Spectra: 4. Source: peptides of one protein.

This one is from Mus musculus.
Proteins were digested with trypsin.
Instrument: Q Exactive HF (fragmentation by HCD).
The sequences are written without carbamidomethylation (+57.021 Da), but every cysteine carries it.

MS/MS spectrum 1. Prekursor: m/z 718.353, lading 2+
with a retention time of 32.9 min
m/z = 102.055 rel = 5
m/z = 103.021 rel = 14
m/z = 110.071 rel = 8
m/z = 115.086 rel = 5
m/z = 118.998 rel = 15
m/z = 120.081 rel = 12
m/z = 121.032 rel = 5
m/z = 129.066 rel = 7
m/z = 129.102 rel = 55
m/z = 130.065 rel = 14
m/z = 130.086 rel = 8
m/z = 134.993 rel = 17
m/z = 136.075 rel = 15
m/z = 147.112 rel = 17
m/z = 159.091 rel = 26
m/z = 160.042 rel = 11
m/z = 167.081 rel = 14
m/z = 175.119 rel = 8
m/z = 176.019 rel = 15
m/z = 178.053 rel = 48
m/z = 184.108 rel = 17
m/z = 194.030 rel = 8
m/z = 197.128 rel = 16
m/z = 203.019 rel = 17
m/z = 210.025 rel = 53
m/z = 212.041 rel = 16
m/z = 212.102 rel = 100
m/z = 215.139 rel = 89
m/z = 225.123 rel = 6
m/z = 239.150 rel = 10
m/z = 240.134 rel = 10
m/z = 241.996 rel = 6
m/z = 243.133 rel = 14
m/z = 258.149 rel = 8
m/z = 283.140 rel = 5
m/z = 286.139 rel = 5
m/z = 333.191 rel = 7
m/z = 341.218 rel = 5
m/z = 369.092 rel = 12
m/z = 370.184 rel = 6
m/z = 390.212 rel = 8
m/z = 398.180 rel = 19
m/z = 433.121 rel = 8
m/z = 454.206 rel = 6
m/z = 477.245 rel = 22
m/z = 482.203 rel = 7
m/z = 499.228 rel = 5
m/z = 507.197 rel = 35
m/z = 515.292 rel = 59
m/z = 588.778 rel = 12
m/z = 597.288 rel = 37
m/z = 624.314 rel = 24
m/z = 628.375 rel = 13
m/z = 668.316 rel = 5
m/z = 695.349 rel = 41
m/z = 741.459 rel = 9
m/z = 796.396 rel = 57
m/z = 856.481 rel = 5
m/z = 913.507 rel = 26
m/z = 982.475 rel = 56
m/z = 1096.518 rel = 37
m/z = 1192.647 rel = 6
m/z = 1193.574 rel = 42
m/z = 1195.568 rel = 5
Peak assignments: y1+ = 147.112, y2+ = 333.191, y3+ = 390.212, y4+ = 477.245, y5+ = 624.314, y6+ = 695.349, y7+ = 796.396, y8+ = 982.475, y9+ = 1096.518, y10+ = 1193.574, y10++ = 597.288, b2+ = 243.133, y1-H2O+ = 129.102, y1-NH3+ = 130.086, y10-NH3++ = 588.778, b2-H2O+ = 225.123, a1+ = 102.055, a2+ = 215.139, int PN-CO = 184.108, int PN = 212.102, int PNW = 398.180, int PNWT = 499.228, imm(F) = 120.081, imm(W) = 159.091
Putative peptide: EIPNWTAFSGWK (confidence 0.99)

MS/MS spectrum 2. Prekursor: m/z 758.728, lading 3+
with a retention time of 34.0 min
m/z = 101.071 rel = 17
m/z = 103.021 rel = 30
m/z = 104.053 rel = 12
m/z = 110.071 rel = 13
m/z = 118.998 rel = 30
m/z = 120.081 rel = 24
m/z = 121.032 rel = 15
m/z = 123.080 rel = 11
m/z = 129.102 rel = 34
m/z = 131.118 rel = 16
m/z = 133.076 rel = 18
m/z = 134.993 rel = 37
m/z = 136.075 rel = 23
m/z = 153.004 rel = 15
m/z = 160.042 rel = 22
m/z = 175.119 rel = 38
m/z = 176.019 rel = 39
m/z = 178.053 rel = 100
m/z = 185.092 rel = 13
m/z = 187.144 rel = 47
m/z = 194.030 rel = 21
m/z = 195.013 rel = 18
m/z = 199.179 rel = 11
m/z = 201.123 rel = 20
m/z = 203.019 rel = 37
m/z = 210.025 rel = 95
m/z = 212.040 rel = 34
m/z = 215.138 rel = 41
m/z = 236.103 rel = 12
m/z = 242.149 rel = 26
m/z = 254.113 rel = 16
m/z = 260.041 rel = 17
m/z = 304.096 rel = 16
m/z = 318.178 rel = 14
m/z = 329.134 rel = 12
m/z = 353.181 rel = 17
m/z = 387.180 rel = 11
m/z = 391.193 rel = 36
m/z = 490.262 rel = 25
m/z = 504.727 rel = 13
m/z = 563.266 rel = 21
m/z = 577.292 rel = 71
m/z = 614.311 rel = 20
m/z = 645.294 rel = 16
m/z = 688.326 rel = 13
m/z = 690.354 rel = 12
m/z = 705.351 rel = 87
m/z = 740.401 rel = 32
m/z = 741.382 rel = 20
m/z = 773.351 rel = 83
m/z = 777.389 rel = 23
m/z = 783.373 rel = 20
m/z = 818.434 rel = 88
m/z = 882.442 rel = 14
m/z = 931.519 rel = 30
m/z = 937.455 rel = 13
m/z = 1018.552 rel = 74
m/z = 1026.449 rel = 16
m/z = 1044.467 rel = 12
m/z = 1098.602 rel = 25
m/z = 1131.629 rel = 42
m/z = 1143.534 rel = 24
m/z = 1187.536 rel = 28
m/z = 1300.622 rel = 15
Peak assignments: y1+ = 175.119, y3+ = 391.193, y4+ = 490.262, y5+ = 577.292, y6+ = 705.351, y6++ = 353.181, y7+ = 818.434, y8+ = 931.519, y9+ = 1018.552, y10+ = 1131.629, b6+ = 645.294, b7+ = 773.351, b7++ = 387.180, b10+ = 1044.467, b11+ = 1143.534, y6-NH3+ = 688.326, b10-H2O+ = 1026.449, b11-H2O++ = 563.266, imm(Q) = 101.071
Putative peptide: SRESANQPSSVLSLLQSVSER (confidence 0.99)

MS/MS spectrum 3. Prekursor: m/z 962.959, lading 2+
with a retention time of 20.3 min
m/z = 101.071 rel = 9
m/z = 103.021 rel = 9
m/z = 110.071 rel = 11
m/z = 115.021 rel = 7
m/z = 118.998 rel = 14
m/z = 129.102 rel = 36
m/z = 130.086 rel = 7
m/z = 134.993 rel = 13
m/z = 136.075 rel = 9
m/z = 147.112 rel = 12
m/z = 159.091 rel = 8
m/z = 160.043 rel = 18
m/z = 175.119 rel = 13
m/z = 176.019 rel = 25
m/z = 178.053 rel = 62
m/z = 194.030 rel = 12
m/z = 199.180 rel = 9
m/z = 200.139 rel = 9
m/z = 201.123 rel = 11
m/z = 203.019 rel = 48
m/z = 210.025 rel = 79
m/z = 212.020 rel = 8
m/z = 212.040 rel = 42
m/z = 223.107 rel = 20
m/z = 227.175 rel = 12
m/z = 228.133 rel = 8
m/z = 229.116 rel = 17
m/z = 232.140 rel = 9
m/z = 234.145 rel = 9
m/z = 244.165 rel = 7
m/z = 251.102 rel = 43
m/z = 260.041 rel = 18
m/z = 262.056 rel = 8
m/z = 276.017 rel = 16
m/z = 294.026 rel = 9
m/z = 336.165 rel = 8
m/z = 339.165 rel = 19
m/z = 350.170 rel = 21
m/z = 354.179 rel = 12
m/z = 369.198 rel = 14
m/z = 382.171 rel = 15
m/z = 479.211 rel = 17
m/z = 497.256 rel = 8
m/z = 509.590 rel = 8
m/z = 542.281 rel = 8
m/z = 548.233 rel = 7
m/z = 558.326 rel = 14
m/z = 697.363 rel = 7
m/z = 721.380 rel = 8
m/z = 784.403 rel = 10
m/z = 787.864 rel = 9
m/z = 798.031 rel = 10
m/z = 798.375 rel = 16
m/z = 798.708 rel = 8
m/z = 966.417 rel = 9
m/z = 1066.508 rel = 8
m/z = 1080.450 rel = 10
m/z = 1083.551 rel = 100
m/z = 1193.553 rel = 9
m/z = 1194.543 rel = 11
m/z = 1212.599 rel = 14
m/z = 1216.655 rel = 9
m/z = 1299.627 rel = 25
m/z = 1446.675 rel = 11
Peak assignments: y1+ = 175.119, y2+ = 232.140, y3+ = 369.198, y4+ = 497.256, y7+ = 784.403, y10+ = 1083.551, y10++ = 542.281, y11+ = 1212.599, y12+ = 1299.627, b2+ = 251.102, b3+ = 350.170, b4+ = 479.211, a2+ = 223.107, imm(Q) = 101.071, imm(H) = 110.071, imm(Y) = 136.075
Putative peptide: SYVEFSEPTTSSLQHGR (confidence 0.99)

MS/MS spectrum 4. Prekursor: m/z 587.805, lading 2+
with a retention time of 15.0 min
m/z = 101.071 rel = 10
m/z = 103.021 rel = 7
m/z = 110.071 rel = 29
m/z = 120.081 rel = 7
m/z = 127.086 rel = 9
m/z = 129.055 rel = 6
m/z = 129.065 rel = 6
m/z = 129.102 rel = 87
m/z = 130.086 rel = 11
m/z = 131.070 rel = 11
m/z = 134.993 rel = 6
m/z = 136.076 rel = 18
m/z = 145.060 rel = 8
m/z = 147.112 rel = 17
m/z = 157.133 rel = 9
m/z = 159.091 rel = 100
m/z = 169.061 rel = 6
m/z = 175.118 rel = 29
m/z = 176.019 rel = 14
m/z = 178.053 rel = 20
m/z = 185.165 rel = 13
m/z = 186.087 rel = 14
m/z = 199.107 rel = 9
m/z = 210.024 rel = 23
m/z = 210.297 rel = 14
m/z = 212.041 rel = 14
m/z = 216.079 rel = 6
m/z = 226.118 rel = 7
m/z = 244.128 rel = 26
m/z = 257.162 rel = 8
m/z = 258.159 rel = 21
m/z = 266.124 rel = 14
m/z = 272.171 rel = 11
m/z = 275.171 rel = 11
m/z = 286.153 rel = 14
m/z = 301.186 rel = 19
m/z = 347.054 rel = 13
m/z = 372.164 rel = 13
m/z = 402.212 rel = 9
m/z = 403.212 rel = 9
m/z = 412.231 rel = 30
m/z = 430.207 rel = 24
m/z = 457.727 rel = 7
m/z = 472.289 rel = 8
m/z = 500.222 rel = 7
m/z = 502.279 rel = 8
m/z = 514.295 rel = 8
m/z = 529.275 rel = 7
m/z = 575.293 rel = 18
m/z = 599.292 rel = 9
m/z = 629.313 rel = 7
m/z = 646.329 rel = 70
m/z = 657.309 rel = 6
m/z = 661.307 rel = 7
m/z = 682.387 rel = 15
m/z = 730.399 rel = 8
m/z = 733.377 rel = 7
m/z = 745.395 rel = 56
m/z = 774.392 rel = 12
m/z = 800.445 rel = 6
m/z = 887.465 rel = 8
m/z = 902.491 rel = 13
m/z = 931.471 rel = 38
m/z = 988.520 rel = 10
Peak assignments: y1+ = 147.112, y2+ = 275.171, y3+ = 412.231, y4+ = 575.293, y5+ = 646.329, y6+ = 745.395, y7+ = 931.471, b2+ = 145.060, b3+ = 244.128, b4+ = 430.207, b5+ = 529.275, y1-H2O+ = 129.102, y1-NH3+ = 130.086, y2-H2O+ = 257.162, y7-NH3++ = 457.727, b3-H2O+ = 226.118, a4+ = 402.212, int VW-CO = 258.159, int HQ = 266.124, int VW = 286.153, int AYH = 372.164, int AYHQ = 500.222, imm(Q) = 101.071, imm(H) = 110.071, imm(Y) = 136.076, imm(W) = 159.091
Putative peptide: SGVWVAYHQK (confidence 0.99)

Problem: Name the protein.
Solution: Beta/gamma crystallin domain-containing protein 3 (Crybg3, Q80W49).

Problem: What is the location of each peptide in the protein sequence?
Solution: SRESANQPSSVLSLLQSVSER (149-169), SYVEFSEPTTSSLQHGR (229-245), SGVWVAYHQK (647-656), EIPNWTAFSGWK (849-860).

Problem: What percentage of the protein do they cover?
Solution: 60 of its 1005 residues (6%).